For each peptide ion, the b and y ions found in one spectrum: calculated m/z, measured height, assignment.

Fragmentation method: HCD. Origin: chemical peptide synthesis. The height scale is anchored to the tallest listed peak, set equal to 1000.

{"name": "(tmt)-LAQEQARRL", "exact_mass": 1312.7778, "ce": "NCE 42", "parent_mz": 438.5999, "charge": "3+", "mz_array": [132.102, 258.174, 288.203, 322.204, 343.254, 414.291, 486.273, 542.350, 643.400, 671.393, 971.538], "intensity_array": [40, 20, 120, 90, 940, 1000, 240, 400, 80, 160, 30], "annotation": ["y1", "y4^2", "y2", "y5^2", "b1", "b2", "y8^2", "b3", "y5", "b4", "y8"]}

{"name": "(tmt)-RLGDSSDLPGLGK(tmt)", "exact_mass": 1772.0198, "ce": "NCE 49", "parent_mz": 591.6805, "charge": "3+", "mz_array": [193.639, 278.692, 336.206, 350.731, 376.276, 379.722, 386.271, 423.238, 433.297, 480.751, 499.355, 537.293, 546.381, 556.377, 603.403, 671.404, 700.456, 758.436, 845.468, 960.495, 1073.579], "intensity_array": [70, 30, 800, 20, 230, 90, 130, 120, 860, 1000, 20, 10, 220, 50, 570, 260, 230, 20, 40, 290, 10], "annotation": ["b1^2", "b3^2", "b4^2", "y5^2", "y1", "b5^2", "b1", "b6^2", "y2", "b7^2", "b2", "b8^2", "y3", "b3", "y4", "b4", "y5", "b5", "b6", "b7", "b8"]}

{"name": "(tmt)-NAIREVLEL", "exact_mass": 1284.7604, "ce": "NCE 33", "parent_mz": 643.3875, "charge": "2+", "mz_array": [132.102, 261.145, 342.721, 344.213, 374.229, 407.243, 415.250, 456.777, 513.319, 528.334, 577.840, 684.435, 758.441, 871.525, 942.562, 1025.630, 1154.673], "intensity_array": [40, 50, 80, 100, 30, 140, 70, 130, 260, 80, 1000, 20, 30, 30, 70, 40, 20], "annotation": ["y1", "y2", "b4^2", "b1", "y3", "b5^2", "b2", "b6^2", "b7^2", "b3", "b8^2", "b4", "y6", "y7", "y8", "b7", "b8"]}

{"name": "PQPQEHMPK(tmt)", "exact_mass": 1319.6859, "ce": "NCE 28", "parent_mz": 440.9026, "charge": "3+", "mz_array": [226.119, 237.168, 302.688, 359.169, 371.218, 376.276, 424.690, 435.739, 473.328, 499.768, 548.295, 580.273, 604.369, 612.324, 717.331, 741.428, 870.471], "intensity_array": [390, 90, 20, 340, 30, 70, 60, 30, 820, 30, 1000, 40, 40, 10, 90, 20, 20], "annotation": ["b2", "y2^2", "y3^2", "b6^2", "y4^2", "y1", "b7^2", "y5^2", "y2", "y6^2", "y7^2", "b5", "y3", "y8^2", "b6", "y4", "y5"]}

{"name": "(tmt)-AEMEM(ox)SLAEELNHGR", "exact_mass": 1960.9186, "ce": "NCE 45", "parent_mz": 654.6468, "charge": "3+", "mz_array": [175.119, 185.103, 232.140, 242.125, 301.207, 369.199, 430.250, 483.242, 561.290, 563.286, 596.326, 690.333, 725.369, 837.368, 854.411, 924.400, 925.449, 1038.533, 1125.565], "intensity_array": [320, 10, 180, 10, 260, 160, 1000, 140, 750, 50, 220, 990, 180, 150, 150, 80, 230, 30, 20], "annotation": ["y1", "y3^2", "y2", "y4^2", "b1", "y3", "b2", "y4", "b3", "y10^2", "y5", "b4", "y6", "b5", "y7", "b6", "y8", "y9", "y10"]}

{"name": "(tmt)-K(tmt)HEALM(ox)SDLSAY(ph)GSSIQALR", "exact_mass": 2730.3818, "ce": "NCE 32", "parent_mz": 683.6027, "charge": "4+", "mz_array": [175.119, 288.203, 359.240, 395.567, 462.787, 462.920, 487.299, 519.329, 529.625, 573.271, 592.847, 600.383, 616.787, 687.415, 693.876, 750.418, 774.447, 793.934, 829.453, 831.468, 950.968, 1074.498, 1145.535, 1232.567], "intensity_array": [140, 90, 190, 80, 70, 450, 320, 90, 100, 120, 100, 130, 90, 230, 1000, 430, 100, 210, 150, 490, 60, 240, 130, 100], "annotation": ["y1", "y2", "y3", "b6^3", "b4^2", "b8^3", "y4", "b5^2", "b10^3", "y10^2", "b6^2", "y5", "y11^2", "y6", "b8^2", "b9^2", "y7", "b10^2", "b11^2", "y8", "b12^2", "y9", "y10", "y11"]}